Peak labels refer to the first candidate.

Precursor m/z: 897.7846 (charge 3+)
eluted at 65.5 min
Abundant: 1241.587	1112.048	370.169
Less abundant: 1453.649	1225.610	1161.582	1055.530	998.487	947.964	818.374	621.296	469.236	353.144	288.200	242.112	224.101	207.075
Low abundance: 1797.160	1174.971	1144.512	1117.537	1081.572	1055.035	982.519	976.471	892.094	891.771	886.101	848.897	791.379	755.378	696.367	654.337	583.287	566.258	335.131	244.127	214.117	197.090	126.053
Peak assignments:
m/z 288.200: y2 +IR
m/z 818.374: y7
m/z 1241.587: y12
m/z 621.296: y12++
m/z 1453.649: y14 +PD
m/z 791.379: y15++ +K
m/z 848.897: y16++ +D
m/z 947.964: y18++ +VV
m/z 998.487: y19++ +T
m/z 1055.035: y20++ +L
m/z 1112.048: y21++ +N
m/z 1161.582: y22++ +V
m/z 1225.610: y23++ +Q
m/z 242.112: b2 +(ac)-QA
m/z 370.169: b3 +Q
m/z 469.236: b4 +V
m/z 696.367: b6 +NL
m/z 224.101: b2-H2O
m/z 353.144: b3-NH3
m/z 566.258: b5-NH3
m/z 214.117: a2
m/z 891.771: precursor-H2O+++
m/z 892.094: precursor-NH3+++
m/z 244.127: int. DK
m/z 1055.530: y20++ M+1
Assignment: (ac)-QAQVNLTVVDKPDPPAGTPC(cam)ASDIR
Estimated probability: 99%
Elemental formula: C114H187N33O40S; Precursor error: -0.5 ppm; Matched intensity: 81%; Bonds covered: 12 of 24; Source protein: Myosin light chain kinase, smooth muscle (MYLK, Q15746); Species: Homo sapiens; Measured neutral mass: 2690.332 Da; Order not shown by the fragments: Q1-A2, P12-D13, P14-T18, P19-D23, I24-R25

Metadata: The sample under study is from Homo sapiens. The digest was prepared with trypsin. Ion dissociation was performed by HCD.